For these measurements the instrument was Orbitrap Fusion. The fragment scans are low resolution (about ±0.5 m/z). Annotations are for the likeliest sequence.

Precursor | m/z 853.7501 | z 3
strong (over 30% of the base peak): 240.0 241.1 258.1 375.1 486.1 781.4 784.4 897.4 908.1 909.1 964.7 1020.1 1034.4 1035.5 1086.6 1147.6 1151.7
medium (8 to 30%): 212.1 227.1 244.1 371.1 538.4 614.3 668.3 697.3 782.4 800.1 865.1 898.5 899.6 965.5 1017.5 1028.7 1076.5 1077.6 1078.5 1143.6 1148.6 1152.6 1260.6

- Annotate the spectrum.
  697.3 is y6 | 784.4 is y7 | 897.4 is y8 | 1034.4 is y9 | 1147.6 is y10 | 1260.6 is y11 | 800.1 is y14^2 | 908.1 is y16^2 | 964.7 is y17^2 | 1028.7 is y18^2 | 1151.7 is y20^2 | 258.1 is b2 | 1017.5 is y9-NH3 | 240.0 is b2-H2O | 371.1 is b3-H2O | 486.1 is b4-H2O | 898.5 is y8 13C | 1035.5 is y9 13C | 1148.6 is y10 13C

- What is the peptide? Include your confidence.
  EQMDQISESNHLIHLSNTNNVK[+8.0142]
Reliability: 0.99

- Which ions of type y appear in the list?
  y6, y7, y8, y9, y10, y11, y14, y16, y17, y18 and y20.

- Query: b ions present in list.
  b2.